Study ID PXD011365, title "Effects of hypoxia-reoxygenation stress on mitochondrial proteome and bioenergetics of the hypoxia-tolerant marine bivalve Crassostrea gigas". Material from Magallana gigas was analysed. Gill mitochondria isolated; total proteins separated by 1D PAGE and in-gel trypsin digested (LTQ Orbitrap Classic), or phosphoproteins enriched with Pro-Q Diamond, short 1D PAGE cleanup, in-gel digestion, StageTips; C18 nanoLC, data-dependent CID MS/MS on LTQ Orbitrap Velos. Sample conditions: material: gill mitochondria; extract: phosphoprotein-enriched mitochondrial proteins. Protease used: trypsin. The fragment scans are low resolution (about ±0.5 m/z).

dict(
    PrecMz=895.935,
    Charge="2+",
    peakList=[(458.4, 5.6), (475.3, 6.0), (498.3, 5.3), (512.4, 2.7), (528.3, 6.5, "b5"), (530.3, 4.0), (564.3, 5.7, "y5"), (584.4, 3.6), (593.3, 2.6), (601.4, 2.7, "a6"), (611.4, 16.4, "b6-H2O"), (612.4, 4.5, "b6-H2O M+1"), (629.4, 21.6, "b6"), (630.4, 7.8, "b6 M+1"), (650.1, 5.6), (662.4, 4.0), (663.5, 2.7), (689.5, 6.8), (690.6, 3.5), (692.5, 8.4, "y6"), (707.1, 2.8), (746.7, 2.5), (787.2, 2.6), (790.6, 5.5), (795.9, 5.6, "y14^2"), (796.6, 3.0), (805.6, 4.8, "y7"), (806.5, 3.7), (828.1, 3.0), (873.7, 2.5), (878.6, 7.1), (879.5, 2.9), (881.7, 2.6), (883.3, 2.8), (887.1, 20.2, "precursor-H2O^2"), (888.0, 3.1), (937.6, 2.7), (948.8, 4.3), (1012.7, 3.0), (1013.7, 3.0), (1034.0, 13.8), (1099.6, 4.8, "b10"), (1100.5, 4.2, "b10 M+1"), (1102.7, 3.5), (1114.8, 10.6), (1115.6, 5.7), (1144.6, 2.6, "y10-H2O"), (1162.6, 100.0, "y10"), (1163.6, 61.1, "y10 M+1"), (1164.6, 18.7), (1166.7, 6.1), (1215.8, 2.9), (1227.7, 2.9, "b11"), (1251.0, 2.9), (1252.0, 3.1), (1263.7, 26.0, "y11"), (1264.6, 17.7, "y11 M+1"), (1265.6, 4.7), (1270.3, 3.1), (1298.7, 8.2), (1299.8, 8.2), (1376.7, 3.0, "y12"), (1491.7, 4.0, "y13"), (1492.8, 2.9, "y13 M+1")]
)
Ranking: {"AEVDLTPEMIQSGSWK": 0.99}
Chemical formula: C78H123N19O27S
Explained intensity: 62%
Bond coverage: 8 of 15
Measured neutral mass: 1789.855 Da
Stretches of unproven order: A1-E2, P7-M9, S12-K16